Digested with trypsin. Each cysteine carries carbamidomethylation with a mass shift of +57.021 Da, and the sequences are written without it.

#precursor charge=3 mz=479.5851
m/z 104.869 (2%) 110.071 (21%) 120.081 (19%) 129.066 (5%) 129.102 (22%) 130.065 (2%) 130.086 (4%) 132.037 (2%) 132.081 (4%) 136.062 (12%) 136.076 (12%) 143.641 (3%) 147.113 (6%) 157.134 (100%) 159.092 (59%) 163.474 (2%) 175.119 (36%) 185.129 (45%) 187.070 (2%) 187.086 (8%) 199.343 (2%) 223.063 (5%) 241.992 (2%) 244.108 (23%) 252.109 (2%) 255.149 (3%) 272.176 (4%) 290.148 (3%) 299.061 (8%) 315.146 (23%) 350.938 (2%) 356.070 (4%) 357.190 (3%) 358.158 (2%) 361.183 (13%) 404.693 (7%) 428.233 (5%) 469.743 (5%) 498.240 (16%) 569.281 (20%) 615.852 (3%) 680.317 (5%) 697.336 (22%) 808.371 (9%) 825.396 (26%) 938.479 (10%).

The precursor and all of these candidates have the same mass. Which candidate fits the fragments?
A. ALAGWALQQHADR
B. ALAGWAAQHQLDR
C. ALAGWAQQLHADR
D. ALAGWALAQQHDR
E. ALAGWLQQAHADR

E, which is ALAGWLQQAHADR.

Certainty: 99%
Fragment matches:
175.119 → y1
290.148 → y2
361.183 → y3
498.240 → y4
569.281 → y5
697.336 → y6
825.396 → y7
938.479 → y8
469.743 → y8(2+)
185.129 → b2
680.317 → y6-NH3
808.371 → y7-NH3
404.693 → y7-NH3(2+)
157.134 → a2
129.066 → int. AG
187.070 → int. AD
244.108 → int. GW
315.146 → int. AGW
357.190 → int. GWL
110.071 → Imm-H
159.092 → Imm-W